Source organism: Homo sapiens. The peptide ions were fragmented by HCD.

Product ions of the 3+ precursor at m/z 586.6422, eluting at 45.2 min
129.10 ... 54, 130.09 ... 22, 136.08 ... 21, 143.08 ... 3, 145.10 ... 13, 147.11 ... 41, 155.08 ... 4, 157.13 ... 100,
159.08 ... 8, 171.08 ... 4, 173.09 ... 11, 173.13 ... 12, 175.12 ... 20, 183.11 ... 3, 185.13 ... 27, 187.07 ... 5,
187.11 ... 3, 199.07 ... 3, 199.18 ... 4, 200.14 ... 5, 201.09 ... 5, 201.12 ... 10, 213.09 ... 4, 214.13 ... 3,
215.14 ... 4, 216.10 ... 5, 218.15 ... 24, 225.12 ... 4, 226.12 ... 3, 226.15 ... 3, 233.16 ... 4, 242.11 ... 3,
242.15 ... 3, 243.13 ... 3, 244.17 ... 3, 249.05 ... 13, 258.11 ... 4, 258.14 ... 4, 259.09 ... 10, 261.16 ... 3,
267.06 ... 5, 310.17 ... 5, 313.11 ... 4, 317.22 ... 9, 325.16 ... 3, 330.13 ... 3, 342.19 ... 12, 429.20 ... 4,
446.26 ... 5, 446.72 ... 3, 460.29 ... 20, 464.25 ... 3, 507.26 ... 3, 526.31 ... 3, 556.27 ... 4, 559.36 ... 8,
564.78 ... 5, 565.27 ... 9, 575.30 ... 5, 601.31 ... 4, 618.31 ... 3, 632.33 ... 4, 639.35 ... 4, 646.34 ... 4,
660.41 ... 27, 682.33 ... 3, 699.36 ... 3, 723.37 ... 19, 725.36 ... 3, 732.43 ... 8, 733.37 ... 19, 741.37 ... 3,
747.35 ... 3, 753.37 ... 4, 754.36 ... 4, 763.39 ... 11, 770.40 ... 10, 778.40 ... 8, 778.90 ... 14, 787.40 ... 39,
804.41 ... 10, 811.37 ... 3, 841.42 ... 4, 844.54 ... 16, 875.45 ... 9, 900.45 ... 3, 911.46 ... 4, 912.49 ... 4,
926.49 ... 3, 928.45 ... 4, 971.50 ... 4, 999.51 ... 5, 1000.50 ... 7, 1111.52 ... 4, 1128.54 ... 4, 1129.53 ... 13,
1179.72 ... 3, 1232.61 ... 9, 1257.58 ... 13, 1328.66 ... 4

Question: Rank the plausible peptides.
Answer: AIQGRPPYAASAEEVAK, near certain

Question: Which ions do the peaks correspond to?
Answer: a2 at 157.13 | y1-18 at 129.10 | y1 at 147.11 | y15^2+ at 787.40 | b2 at 185.13 | y2 at 218.15 | y1-17 at 130.09 | imm Y at 136.08 | y7 at 733.37 | y14^2+ at 723.37 | y15-17^2+ at 778.90 | internal QGR at 342.19 | internal AE-28 at 173.09 | y8 at 804.41 | y2-17 at 201.12 | internal EE at 259.09 | y3 at 317.22 | y9 at 875.45 | y12 at 1232.61 | internal AS at 159.08 | y15-18^2+ at 778.40 | y4 at 446.26 | y2-18 at 200.14 | y5 at 575.30 | internal AE at 201.09 | y6 at 646.34 | internal AEEV at 429.20 | internal IQ at 242.15 | b5 at 526.31 | internal AEE at 330.13 | internal GR at 214.13 | internal AA at 143.08

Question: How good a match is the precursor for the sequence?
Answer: The theoretical m/z is 586.6442, which gives an error of -3.4 ppm.

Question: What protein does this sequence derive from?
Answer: Constitutive coactivator of PPAR-gamma-like protein 1 (FAM120A, Q9NZB2), residues 1013 to 1029.

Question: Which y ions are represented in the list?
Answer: y1, y2, y3, y4, y5, y6, y7, y8, y9, y12, y14 and y15.

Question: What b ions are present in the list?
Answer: b2 and b5.